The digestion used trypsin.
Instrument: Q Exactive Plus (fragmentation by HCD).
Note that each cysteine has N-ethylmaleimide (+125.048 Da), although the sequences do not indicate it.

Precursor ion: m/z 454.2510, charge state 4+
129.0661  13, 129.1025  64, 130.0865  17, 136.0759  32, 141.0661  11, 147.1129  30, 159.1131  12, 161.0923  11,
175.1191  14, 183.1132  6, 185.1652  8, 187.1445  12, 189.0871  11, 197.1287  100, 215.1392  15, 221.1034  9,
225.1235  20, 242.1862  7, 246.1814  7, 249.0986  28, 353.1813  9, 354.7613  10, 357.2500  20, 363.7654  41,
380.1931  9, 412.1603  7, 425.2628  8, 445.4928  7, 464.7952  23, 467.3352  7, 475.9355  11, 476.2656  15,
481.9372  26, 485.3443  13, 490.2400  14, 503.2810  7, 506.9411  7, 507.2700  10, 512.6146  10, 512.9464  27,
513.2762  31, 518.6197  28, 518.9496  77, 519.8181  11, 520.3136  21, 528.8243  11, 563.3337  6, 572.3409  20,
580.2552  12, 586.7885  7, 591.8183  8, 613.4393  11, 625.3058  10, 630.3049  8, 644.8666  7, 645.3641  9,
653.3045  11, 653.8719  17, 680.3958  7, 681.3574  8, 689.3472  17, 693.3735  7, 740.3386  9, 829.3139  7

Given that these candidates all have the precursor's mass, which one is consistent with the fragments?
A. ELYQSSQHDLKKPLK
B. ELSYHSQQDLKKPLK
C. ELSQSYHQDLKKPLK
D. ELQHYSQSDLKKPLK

ELQHYSQSDLKKPLK (D). Matched b and y ions by option: 5 for A, 5 for B, 5 for C and 10 for D.

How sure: very strong, 99%
Annotated peaks:
- 147.1129: y1
- 357.2500: y3
- 485.3443: y4
- 613.4393: y5
- 363.7654: y6++
- 464.7952: y8++
- 528.8243: y9++
- 572.3409: y10++
- 653.8719: y11++
- 481.9372: y12+++
- 129.1025: y1-H2O
- 130.0865: y1-NH3
- 242.1862: y2-H2O
- 467.3352: y4-H2O
- 519.8181: y9-H2O++
- 520.3136: y9-NH3++
- 563.3337: y10-H2O++
- 644.8666: y11-H2O++
- 645.3641: y11-NH3++
- 225.1235: b2-H2O
- 353.1813: b3-H2O
- 490.2400: b4-H2O
- 653.3045: b5-H2O
- 740.3386: b6-H2O
- 215.1392: a2
- 136.0759: imm(Y)